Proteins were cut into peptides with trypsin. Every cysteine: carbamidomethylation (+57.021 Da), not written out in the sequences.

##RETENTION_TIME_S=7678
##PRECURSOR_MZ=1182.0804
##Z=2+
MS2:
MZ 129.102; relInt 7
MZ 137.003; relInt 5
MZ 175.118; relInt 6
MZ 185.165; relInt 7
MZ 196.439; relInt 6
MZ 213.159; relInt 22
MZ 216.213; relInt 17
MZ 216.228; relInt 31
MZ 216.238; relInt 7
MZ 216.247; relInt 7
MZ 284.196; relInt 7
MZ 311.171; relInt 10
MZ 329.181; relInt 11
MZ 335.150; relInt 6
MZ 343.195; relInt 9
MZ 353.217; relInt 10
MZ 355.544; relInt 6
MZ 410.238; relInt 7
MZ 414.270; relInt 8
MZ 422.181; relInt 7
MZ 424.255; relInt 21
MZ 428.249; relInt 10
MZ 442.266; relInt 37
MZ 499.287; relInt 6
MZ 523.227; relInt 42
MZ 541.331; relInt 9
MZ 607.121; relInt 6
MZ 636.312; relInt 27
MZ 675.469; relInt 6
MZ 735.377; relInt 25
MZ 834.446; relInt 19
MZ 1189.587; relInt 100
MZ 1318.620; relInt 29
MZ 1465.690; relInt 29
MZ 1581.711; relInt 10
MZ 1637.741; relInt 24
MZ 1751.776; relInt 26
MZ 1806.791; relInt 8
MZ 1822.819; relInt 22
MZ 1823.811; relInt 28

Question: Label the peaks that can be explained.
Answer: 175.12 y1, 185.17 a2, 213.16 b2, 284.20 b3, 329.18 int ASAV, 335.15 y2, 343.20 int IASA, 353.22 b4-H2O, 414.27 a5, 422.18 y3, 424.26 b5-H2O, 442.27 b5, 523.23 y4, 541.33 b6, 636.31 y5, 735.38 y6, 834.45 y7, 1189.59 y10, 1318.62 y11, 1465.69 y12, 1637.74 y14, 1751.78 y15, 1822.82 y16, 1823.81 y16 isotope

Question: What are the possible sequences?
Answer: VIASAVANGDFEPEEVVITSCR
P(correct): 99%

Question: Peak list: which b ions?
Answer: b2, b3, b5 and b6.

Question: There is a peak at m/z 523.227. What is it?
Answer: You are looking at y4 at m/z 523.227, which corresponds to the last 4 residues (TSCR), charge 1+.

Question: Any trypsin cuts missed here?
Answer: Missed sites: 0.